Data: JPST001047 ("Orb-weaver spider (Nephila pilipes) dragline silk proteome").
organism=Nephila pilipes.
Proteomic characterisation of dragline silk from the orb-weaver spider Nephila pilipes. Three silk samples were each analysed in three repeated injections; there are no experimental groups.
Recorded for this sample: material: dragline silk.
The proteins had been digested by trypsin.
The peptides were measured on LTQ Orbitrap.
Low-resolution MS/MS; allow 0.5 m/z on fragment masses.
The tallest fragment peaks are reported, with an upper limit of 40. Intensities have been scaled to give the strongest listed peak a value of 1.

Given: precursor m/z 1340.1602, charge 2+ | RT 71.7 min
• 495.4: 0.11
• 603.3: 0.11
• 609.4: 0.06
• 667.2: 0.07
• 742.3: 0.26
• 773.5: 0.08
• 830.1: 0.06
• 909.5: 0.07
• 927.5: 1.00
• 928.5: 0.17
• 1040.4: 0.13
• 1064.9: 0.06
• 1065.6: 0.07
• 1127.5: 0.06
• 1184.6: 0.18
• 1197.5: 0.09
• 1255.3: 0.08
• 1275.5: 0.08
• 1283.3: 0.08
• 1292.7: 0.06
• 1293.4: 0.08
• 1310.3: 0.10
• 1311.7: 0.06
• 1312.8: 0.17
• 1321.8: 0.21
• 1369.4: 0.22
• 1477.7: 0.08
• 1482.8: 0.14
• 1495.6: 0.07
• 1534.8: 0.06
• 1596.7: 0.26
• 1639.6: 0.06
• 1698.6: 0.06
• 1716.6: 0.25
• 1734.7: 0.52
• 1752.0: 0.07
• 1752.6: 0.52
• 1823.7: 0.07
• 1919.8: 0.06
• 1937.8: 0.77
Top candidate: GGGGGGGIGGN[+0.9840]GGGGINLGGAGSLPGGLGLGDGGK (85%)
Modified residues: deamidation on N11 | Bonds covered: 14 of 34 | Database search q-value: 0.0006 | Protein match: Uncharacterized protein (NPIL_72651, A0A8X6JY26) | Location: 295-329 | Protein's organism: Nephila pilipes | Observed mass: 2678.306 Da
Peak assignments:
b8-H2O 495.4
y7 603.3
b10-H2O 609.4
b11 742.3
y9 773.5
y11-H2O 909.5
y11 927.5
y11 13C 928.5
y12 1040.4
b16-H2O 1065.6
y13 1127.5
y14 1184.6
b17 1197.5
y33++ 1283.3
b18-H2O 1292.7
b18-NH3 1293.4
b18 1310.3
y34++ 1311.7
y16 1312.8
y17 1369.4
b21-H2O 1477.7
y18 1482.8
b21 1495.6
b22-H2O 1534.8
y19 1596.7
b23 1639.6
b24-H2O 1734.7
b24 1752.6
y22 1823.7
y24-H2O 1919.8
y24 1937.8